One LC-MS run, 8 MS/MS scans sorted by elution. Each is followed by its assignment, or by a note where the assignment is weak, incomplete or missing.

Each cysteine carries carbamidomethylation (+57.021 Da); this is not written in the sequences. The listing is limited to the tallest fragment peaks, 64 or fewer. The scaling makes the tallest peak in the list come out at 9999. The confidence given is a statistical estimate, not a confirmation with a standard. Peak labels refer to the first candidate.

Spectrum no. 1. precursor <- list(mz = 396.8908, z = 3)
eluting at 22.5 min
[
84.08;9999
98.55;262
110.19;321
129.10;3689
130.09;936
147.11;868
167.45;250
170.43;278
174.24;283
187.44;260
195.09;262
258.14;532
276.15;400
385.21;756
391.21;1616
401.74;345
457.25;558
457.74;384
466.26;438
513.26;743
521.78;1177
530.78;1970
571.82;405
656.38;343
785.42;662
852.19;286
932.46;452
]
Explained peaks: {"147.11": "y1", "530.78": "y10(2+)", "129.10": "b2(2+)", "521.78": "b10(2+)", "130.09": "y1-17", "513.26": "b10-17(2+)", "391.21": "prec-17(3+)", "84.08": "immonium K-17"}
Peptide call: KKADGTEVNVK 65% or SLQQKAEKEK 5% or anything else 30%

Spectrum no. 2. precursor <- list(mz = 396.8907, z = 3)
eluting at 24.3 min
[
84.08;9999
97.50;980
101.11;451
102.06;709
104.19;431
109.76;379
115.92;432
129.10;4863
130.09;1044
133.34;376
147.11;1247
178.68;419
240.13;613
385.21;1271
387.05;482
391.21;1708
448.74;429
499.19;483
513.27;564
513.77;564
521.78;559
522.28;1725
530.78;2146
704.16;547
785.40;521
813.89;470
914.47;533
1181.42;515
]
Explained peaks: {"147.11": "y1", "530.78": "y10(2+)", "129.10": "b2(2+)", "521.78": "b10(2+)", "130.09": "y1-17", "914.47": "y9-18", "522.28": "y10-17(2+)", "513.27": "b10-17(2+)", "101.11": "a1", "391.21": "prec-17(3+)", "84.08": "immonium K-17", "102.06": "immonium E", "513.77": "b10-17(2+) isotope"}
Peptide call: KKADGTEVNVK 65% or anything else 35%

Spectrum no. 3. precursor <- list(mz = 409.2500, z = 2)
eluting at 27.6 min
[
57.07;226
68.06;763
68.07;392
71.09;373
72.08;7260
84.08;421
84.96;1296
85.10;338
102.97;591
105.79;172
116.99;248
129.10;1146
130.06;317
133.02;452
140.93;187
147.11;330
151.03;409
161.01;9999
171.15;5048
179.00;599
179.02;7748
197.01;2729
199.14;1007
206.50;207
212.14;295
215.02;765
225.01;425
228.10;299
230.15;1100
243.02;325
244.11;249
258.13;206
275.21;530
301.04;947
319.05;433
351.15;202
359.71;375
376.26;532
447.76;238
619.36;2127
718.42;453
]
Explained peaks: {"147.11": "y1", "275.21": "y2", "376.26": "y3", "619.36": "y5", "718.42": "y6", "359.71": "y6(2+)", "199.14": "b2", "129.10": "y1-18", "171.15": "a2", "72.08": "immonium V", "84.08": "immonium K-17"}
Peptide call: VVGWTKK 80% or anything else 20%

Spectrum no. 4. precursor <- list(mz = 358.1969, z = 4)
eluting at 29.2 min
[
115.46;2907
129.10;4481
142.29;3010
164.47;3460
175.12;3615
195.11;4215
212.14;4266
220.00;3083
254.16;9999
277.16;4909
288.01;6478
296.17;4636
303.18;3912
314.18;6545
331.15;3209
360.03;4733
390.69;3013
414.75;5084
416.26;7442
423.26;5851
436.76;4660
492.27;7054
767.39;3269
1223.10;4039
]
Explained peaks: none
Peptide call: unidentified

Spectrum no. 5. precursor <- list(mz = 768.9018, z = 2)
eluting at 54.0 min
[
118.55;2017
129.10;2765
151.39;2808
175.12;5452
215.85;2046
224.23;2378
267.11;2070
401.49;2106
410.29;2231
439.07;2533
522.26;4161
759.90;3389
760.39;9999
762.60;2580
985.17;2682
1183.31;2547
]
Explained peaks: none
Peptide call: unidentified

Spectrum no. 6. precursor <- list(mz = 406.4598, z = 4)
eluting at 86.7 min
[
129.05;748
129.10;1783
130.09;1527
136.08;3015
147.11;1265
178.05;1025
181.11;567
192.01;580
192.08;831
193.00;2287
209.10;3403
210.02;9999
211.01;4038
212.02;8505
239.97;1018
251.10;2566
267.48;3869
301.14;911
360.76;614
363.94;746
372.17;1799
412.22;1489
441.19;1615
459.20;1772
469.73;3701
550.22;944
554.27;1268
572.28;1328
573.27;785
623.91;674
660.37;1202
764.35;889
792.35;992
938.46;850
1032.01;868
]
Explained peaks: {"147.11": "y1", "412.22": "y6(2+)", "938.46": "y7", "469.73": "y7(2+)", "209.10": "b2", "372.17": "b3", "459.20": "b4", "572.28": "b5", "129.10": "y1-18", "130.09": "y1-17", "441.19": "b4-18", "554.27": "b5-18", "181.11": "a2", "550.22": "int. DYDR", "136.08": "immonium Y"}
Peptide call: AHYSLIDYDRIEK 99%
Precursor error: +0.0 ppm; Bonds covered: 7 of 12

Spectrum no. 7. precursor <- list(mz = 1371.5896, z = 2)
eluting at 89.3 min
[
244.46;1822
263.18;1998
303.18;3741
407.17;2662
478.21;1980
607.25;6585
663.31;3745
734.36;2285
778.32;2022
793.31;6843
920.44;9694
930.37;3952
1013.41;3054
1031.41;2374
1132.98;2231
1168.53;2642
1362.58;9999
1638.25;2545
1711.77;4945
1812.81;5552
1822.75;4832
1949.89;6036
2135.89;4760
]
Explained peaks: {"303.18": "y2", "663.31": "y5", "734.36": "y6", "920.44": "y7", "1711.77": "y15", "1812.81": "y16", "1949.89": "y17", "1132.98": "y20(2+)", "1168.53": "y21(2+)", "407.17": "b4", "478.21": "b5", "607.25": "b6", "793.31": "b8", "930.37": "b9", "1031.41": "b10", "1822.75": "b18", "1013.41": "b10-18", "1362.58": "prec-18(2+)"}
Peptide call: [-17.0265]-QASHAEGEHTSSSLNSTDWATQMQR 90%
Precursor error: -3.3 ppm; Bonds covered: 10 of 24

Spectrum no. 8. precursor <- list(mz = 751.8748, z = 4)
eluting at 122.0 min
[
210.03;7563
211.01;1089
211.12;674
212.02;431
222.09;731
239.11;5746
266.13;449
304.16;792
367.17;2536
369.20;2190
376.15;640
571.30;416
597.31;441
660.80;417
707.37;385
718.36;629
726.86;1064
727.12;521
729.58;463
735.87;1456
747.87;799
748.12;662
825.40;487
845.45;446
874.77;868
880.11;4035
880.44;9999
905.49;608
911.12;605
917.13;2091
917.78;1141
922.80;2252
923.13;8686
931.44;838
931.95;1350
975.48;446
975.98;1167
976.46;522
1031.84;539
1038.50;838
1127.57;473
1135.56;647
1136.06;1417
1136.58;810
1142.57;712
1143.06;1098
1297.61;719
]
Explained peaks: {"369.20": "y3", "597.31": "y5", "735.87": "y12(2+)", "931.44": "y15(2+)", "880.11": "y22(3+)", "922.80": "y23(3+)", "239.11": "b2", "367.17": "b3", "211.12": "a2", "880.44": "y22(3+) isotope", "931.95": "y15(2+) isotope"}
Peptide call: THQPTRPLPDFEDVFERNVEIDGHR 90%
Precursor error: +3.8 ppm; Bonds covered: 6 of 24

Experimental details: Species listed for the study: Leishmania tarentolae and Trypanosoma cruzi cruzi. The proteins were cleaved with trypsin. Acquired on Q Exactive.